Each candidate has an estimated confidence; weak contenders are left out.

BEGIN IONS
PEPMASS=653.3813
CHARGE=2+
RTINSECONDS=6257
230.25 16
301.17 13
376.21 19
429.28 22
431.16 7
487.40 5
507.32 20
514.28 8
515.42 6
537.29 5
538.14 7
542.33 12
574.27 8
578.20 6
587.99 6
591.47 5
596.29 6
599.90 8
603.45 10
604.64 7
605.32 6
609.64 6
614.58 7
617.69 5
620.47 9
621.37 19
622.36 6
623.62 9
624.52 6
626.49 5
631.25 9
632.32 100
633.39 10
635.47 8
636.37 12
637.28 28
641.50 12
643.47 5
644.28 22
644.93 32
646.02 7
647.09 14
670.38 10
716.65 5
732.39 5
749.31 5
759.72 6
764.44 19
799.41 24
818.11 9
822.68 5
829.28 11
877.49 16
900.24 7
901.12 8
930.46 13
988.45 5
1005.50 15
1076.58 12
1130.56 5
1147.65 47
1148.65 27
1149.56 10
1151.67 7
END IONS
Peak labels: 376.21 (y1 +K(tmt)) | 507.32 (y2 +M) | 636.37 (y3 +E) | 764.44 (y4 +Q) | 877.49 (y5 +I) | 1005.50 (y6 +Q) | 301.17 (b1 +(tmt)-A) | 429.28 (b2 +Q) | 542.33 (b3 +I) | 670.38 (b4 +Q) | 799.41 (b5 +E) | 930.46 (b6 +M) | 988.45 (y6-NH3) | 514.28 (a3) | 644.28 (prec-H2O++)
Possible sequences:
- (tmt)-AQIQEMK(tmt): 0.85
- (tmt)-AQLQEMK(tmt): 0.15
PTMs: a TMT 6/10/11-plex tag on the N-terminus and a TMT 6/10/11-plex tag on K7 | Intensity explained: 28% | Observed mass: 1304.748 Da

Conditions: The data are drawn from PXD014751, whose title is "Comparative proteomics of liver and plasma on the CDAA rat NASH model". Taxonomy: Rattus norvegicus. Conditions of this sample: strain: Han Wistar (RjHan:WI); time: 12 weeks on diet; diet: CDAA and CSAA animals mixed in one TMT plex. The protease used was trypsin. Acquisition details: instrument Orbitrap Fusion Lumos, fragmentation CID. The fragment scans are low resolution (about ±0.5 m/z).